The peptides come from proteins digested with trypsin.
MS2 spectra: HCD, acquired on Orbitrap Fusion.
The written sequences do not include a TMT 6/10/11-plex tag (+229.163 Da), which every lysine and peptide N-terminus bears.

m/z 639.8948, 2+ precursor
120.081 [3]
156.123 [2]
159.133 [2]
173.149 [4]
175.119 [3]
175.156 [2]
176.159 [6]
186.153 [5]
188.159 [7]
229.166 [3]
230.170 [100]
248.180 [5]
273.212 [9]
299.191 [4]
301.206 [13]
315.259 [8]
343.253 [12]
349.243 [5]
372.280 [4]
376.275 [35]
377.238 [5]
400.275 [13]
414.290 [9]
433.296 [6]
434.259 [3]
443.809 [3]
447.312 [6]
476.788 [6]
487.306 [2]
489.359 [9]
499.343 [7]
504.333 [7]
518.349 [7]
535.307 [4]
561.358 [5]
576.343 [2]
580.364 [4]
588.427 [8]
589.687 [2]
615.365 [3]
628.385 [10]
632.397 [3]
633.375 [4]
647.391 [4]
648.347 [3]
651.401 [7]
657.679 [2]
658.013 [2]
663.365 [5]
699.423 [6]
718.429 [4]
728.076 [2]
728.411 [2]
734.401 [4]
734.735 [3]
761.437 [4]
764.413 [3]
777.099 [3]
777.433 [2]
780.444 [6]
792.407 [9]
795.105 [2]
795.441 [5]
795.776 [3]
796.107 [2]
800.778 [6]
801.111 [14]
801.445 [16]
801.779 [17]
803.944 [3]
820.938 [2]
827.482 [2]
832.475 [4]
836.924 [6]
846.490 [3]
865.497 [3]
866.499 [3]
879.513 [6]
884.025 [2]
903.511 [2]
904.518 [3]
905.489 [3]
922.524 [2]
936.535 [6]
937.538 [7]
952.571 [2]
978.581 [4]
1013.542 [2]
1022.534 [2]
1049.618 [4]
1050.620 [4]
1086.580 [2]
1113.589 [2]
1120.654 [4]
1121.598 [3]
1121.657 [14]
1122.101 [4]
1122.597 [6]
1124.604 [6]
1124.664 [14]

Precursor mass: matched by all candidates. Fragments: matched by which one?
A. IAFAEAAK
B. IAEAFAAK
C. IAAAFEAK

(A)
Counting the matched b and y ions gives 14 for A, 10 for B and 8 for C.

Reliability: 0.99
Assignments:
tag ion 230.170
y1 376.275
b1 343.253
b2 414.290
a1 315.259
y3 518.349
y7 isotope 937.538
y7 936.535
y2 447.312
b3 561.358
y5 718.429
b6 832.475
b5 761.437
y4 647.391
y6 isotope 866.499
imm. F 120.081
y6 865.497
b7 isotope 904.518
b4 632.397
b7 903.511